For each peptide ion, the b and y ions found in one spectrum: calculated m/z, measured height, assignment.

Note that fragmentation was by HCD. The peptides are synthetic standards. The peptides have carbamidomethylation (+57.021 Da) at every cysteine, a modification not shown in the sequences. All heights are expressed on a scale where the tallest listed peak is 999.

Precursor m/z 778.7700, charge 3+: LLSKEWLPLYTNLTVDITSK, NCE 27
147.113;59 [y1] / 227.175;129 [b2] / 234.145;59 [y2] / 314.207;24 [b3] / 335.193;165 [y3]
435.758;59 [b7²⁺] / 438.755;24 [y8²⁺] / 448.277;118 [y4] / 484.284;282 [b8²⁺] / 540.826;94 [b9²⁺]
546.301;59 [y10²⁺] / 563.304;200 [y5] / 571.345;47 [b5] / 622.358;118 [b10²⁺] / 627.832;82 [y11²⁺]
662.372;317 [y6] / 672.882;59 [b11²⁺] / 729.903;47 [b12²⁺] / 732.901;494 [y13²⁺] / 757.424;270 [b6]
763.420;999 [y7] / 786.445;176 [b13²⁺] / 789.443;71 [y14²⁺] / 870.508;893 [b7] / 876.504;341 [y8]
967.561;59 [b8] / 990.547;423 [y9] / 1054.567;71 [y18²⁺] / 1080.645;376 [b9] / 1091.594;400 [y10]
1243.708;118 [b10] / 1254.658;223 [y11] / 1344.756;35 [b11] / 1367.742;24 [y12] / 1458.799;35 [b12]
1464.794;59 [y13]

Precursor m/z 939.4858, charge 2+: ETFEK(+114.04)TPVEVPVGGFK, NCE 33
147.113;30 [y1] / 231.098;40 [b2] / 294.181;30 [y2] / 351.203;40 [y3] / 378.166;30 [b3]
408.224;180 [y4] / 507.209;30 [b4] / 507.293;30 [y5] / 514.792;10 [y10²⁺] / 604.345;999 [y6]
703.414;170 [y7] / 749.346;40 [b5] / 832.456;100 [y8] / 850.394;40 [b6] / 931.525;40 [y9]
1028.578;759 [y10] / 1129.625;260 [y11] / 1274.626;10 [b10] / 1371.763;50 [y12] / 1500.806;20 [y13]

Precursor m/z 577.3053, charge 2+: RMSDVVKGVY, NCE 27
182.081;220 [y1] / 281.150;70 [y2] / 338.171;50 [y3] / 408.723;50 [b7²⁺] / 437.234;779 [b8²⁺]
466.266;260 [y4] / 486.768;969 [b9²⁺] / 490.208;240 [b4] / 565.334;40 [y5] / 589.276;310 [b5]
664.403;50 [y6] / 688.345;999 [b6] / 816.440;440 [b7] / 873.461;110 [b8] / 972.530;30 [b9]

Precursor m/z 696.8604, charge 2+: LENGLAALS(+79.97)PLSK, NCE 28
147.113;270 [y1] / 234.145;110 [y2] / 243.134;450 [b2] / 357.177;100 [b3] / 414.198;220 [b4]
444.282;300 [y4] / 527.282;100 [b5] / 575.797;150 [y11²⁺] / 611.280;260 [y5] / 640.318;100 [y12²⁺]
724.364;210 [y6] / 795.401;500 [y7] / 866.438;999 [y8] / 979.522;140 [y9] / 1036.544;200 [y10]
1150.587;410 [y11]

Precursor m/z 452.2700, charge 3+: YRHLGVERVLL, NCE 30
132.102;190 [y1] / 229.119;220 [b3²⁺] / 245.186;50 [y2] / 285.661;100 [b4²⁺] / 314.172;260 [b5²⁺]
320.172;220 [b2] / 363.706;60 [b6²⁺] / 428.227;20 [b7²⁺] / 449.790;20 [y8²⁺] / 457.231;999 [b3]
500.355;90 [y4] / 506.278;330 [b8²⁺] / 518.319;20 [y9²⁺] / 555.812;260 [b9²⁺] / 570.315;50 [b4]
596.370;80 [y10²⁺] / 612.354;360 [b10²⁺] / 627.336;180 [b5] / 629.398;440 [y5] / 726.405;20 [b6]
728.466;240 [y6] / 785.488;809 [y7] / 898.572;60 [y8]

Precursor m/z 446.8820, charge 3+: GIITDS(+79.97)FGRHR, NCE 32
171.113;509 [b2] / 175.119;999 [y1] / 263.154;50 [y4²⁺] / 284.197;80 [b3] / 312.178;270 [y2]
336.688;509 [y5²⁺] / 477.701;40 [y7²⁺] / 525.300;50 [y4] / 528.225;350 [y8²⁺] / 584.767;220 [y9²⁺]
672.369;50 [y5]

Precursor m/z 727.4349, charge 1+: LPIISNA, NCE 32
204.098;100 [y2] / 211.144;799 [b2] / 291.130;60 [y3] / 324.228;999 [b3] / 404.214;80 [y4]
437.312;280 [b4] / 524.344;120 [b5] / 614.351;80 [y6]

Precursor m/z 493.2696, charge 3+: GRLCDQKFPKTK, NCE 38
147.113;170 [y1] / 214.130;120 [b2] / 237.158;20 [y4²⁺] / 248.160;320 [y2] / 310.692;20 [y5²⁺]
376.255;80 [y3] / 473.308;440 [y4] / 487.245;130 [b4] / 503.250;110 [b8²⁺] / 551.777;20 [b9²⁺]
602.271;999 [b5] / 620.377;150 [y5] / 730.330;230 [b6] / 748.472;20 [y6] / 858.425;150 [b7]
1005.493;60 [b8]

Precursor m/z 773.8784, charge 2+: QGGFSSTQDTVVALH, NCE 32
156.077;999 [y1] / 186.087;200 [b2] / 243.109;200 [b3] / 269.161;300 [y2] / 340.198;410 [y3]
390.177;70 [b4] / 439.266;280 [y4] / 477.209;30 [b5] / 492.261;20 [y9²⁺] / 538.335;90 [y5]
639.382;110 [y6] / 754.409;150 [y7] / 882.468;100 [y8] / 983.516;150 [y9] / 1070.548;180 [y10]
1108.491;20 [b11] / 1157.580;180 [y11] / 1304.648;50 [y12] / 1361.670;30 [y13] / 1418.691;30 [y14]